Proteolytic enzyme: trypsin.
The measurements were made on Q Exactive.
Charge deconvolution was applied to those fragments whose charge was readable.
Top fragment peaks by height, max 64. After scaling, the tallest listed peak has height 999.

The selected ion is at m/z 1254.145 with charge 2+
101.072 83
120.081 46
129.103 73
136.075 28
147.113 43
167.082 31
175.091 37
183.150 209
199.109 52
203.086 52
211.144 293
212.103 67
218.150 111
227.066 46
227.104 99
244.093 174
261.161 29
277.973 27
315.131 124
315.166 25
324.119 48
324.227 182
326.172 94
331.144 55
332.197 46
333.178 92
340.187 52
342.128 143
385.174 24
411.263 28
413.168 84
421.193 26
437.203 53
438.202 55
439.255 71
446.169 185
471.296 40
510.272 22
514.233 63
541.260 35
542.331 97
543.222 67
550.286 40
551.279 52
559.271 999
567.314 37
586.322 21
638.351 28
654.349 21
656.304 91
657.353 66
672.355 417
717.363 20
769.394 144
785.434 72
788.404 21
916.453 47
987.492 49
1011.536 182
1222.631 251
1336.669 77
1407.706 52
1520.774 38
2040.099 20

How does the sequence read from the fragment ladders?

The neutral mass is 2506.275 Da for the 2+ precursor at m/z 1254.145.

The y ladder begins at 19.018 (water plus a proton) and is read from the C-terminus:
y1 147.113: +128.095 = K
y2 218.150: +71.037 = A
y3 333.178: +115.028 = D
y5 559.271: +226.093 = possibly E + P (order not shown)
y6 672.355: +113.084 = L/I
y7 785.434: +113.079 = L/I
y9 1011.536: +226.102 = possibly E + P (order not shown)
y11 1222.631: +211.095 = possibly N + P (order not shown)
y12 1336.669: +114.038 = N
y13 1407.706: +71.037 = A
y14 1520.774: +113.068 = L/I
MH+ minus the last y ion: 986.51 = a gap that this step does not resolve

In the b series, reading runs from the N-terminus and begins at a proton (1.007):
b2 203.086: +202.079 = possibly A + M, or D + S, or T + T (order not shown)
b3 331.144: +128.058 = Q
b4 446.169: +115.025 = D
b5 543.222: +97.053 = P
b6 656.304: +113.082 = L/I
b7 769.394: +113.090 = L/I
b8 916.453: +147.059 = F
b9 987.492: +71.039 = A

Result: {202.079}QDPLLFALAN{211.095}{226.102}LL{226.093}DAK, incomplete where a mass is shown. Mass does not tell L from I, so L stands for either.

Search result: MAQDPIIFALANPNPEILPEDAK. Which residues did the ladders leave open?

202.079 = MA (calculated 202.078)
211.095 = PN (calculated 211.096)
226.102 = PE (calculated 226.095)
226.093 = PE (calculated 226.095)
Peptide mass: 2506.278 Da (calculated).

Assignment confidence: confident, 99%
Ions assigned: 101.072: Q immonium, 120.081: F immonium, 129.103: y1-H2O, 147.113: y1, 175.091: a2, 183.150: int PI-CO, 199.109: int PE-CO, 203.086: b2, 211.144: int PI, 212.103: int NP, 218.150: y2, 227.104: int PE, 244.093: int QD, 261.161: int IF, 315.131: int AQD, 315.166: y3-H2O, 324.119: int PED-H2O, 324.227: int PII, 326.172: int DPI, 331.144: b3, 332.197: int IFA, 333.178: y3, 340.187: int PEI, 342.128: int PED, 413.168: int PEDA, 439.255: int DPII, 446.169: b4, 471.296: int PIIF, 541.260: y5-H2O, 542.331: int PIIFA, 543.222: b5, 551.279: int PNPEI, 559.271: y5, 654.349: y6-H2O, 656.304: b6, 672.355: y6, 769.394: b7, 785.434: y7, 916.453: b8, 987.492: b9, 1011.536: y9, 1222.631: y11, 1336.669: y12, 1407.706: y13, 1520.774: y14